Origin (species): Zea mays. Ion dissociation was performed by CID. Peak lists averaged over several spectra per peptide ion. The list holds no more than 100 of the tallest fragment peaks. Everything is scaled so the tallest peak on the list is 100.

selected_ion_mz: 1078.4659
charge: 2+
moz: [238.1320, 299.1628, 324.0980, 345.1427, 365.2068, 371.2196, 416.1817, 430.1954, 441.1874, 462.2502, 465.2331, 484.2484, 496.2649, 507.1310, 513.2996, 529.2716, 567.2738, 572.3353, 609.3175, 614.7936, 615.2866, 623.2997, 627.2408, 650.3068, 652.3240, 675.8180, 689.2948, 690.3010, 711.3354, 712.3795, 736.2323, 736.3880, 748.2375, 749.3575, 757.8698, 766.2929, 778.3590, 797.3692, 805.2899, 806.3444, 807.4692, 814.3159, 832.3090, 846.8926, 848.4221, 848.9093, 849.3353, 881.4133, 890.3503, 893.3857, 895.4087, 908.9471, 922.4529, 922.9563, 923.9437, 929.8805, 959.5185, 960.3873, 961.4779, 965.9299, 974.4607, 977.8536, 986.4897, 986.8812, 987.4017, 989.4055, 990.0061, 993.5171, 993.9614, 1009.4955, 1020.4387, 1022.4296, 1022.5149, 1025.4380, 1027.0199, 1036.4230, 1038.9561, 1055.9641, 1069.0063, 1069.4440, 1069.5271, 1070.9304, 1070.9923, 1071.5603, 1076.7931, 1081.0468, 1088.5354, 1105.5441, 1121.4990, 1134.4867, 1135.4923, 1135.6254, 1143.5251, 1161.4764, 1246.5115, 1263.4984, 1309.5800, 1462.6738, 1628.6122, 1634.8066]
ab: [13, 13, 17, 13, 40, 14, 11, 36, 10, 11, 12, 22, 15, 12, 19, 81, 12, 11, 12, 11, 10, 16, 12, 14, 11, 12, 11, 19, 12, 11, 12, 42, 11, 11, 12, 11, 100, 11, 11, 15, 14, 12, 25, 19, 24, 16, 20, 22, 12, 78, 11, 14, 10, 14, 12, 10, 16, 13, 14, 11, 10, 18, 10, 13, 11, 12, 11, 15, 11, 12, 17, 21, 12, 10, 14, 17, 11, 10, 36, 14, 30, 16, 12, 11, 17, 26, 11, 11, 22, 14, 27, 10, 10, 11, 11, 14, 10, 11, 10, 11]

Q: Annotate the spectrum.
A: b3 (299.1628) | y3 (365.2068) | b4 (430.1954) | int(VEDP) (441.1874) | y4-18 (462.2502) | b5 (529.2716) | y5 (567.2738) | b6 (689.2948) | y7 (778.3590) | y13-18^2 (805.2899) | y13^2 (814.3159) | b7-17 (832.3090) | b7 (849.3353) | y8 (893.3857) | y16-17^2 (977.8536) | y9 (1022.4296) | parent-18^2 (1069.4440) | y10 (1121.4990) | b9 (1134.4867) | b10-17 (1246.5115) | b10 (1263.4984)

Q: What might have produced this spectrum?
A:
1. ALNMVC[Carbamidomethyl]C[Carbamidomethyl]WVEDPNSDAFK [0.99]

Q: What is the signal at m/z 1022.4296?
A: m/z 1022.4296 is identified as y9, representing the last 9 residues (EDPNSDAFK), charge 1+.

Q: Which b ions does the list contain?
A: b3, b4, b5, b6, b7, b9 and b10.